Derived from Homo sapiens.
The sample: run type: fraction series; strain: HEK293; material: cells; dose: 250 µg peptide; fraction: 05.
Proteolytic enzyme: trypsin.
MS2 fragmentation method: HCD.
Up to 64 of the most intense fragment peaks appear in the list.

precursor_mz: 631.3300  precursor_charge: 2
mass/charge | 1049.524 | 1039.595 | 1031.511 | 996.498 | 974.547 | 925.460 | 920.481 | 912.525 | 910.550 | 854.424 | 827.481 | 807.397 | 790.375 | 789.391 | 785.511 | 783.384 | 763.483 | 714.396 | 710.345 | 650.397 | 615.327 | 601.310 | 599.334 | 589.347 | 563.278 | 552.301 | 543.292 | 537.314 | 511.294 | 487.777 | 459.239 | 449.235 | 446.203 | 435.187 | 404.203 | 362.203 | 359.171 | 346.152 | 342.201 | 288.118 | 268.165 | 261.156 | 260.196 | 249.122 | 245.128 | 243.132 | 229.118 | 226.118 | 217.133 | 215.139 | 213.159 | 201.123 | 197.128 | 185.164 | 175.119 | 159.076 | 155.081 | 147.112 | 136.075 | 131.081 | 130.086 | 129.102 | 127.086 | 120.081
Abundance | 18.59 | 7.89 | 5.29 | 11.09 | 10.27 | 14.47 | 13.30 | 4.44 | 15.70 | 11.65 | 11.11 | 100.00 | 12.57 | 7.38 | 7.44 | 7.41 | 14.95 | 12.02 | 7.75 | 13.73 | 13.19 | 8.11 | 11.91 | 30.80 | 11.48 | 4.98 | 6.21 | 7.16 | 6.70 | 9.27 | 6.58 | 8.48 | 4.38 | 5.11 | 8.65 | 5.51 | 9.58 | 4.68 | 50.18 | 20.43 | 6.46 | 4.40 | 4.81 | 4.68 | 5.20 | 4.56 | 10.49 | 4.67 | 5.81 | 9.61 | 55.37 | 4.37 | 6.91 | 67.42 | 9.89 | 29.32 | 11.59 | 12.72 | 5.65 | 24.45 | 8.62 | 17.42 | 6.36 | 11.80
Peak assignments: 147.112 (y1); 261.156 (y2); 362.203 (y3); 449.235 (y4); 563.278 (y5); 710.345 (y6); 807.397 (y7); 404.203 (y7²⁺); 920.481 (y8); 1049.524 (y9); 552.301 (b5); 129.102 (y1-H2O); 130.086 (y1-NH3); 789.391 (y7-H2O); 790.375 (y7-NH3); 1031.511 (y9-H2O); 359.171 (PFN internal); 446.203 (PFNS internal); 120.081 (F immonium)
Possible sequences: {"[+42.0106]-VAEIPFNSTNK": "very likely, 90%"}
Mods: acetylation on the N-terminus
Error: +8.3 ppm
Bond coverage: 9 of 10
Further peaks fit a co-eluting peptide: GPLAAAFSSSEVK (2+, m/z 632.33): 155.081 (b2); 268.165 (b3); 783.384 (y7); 854.424 (y8); 925.460 (y9); 996.498 (y10)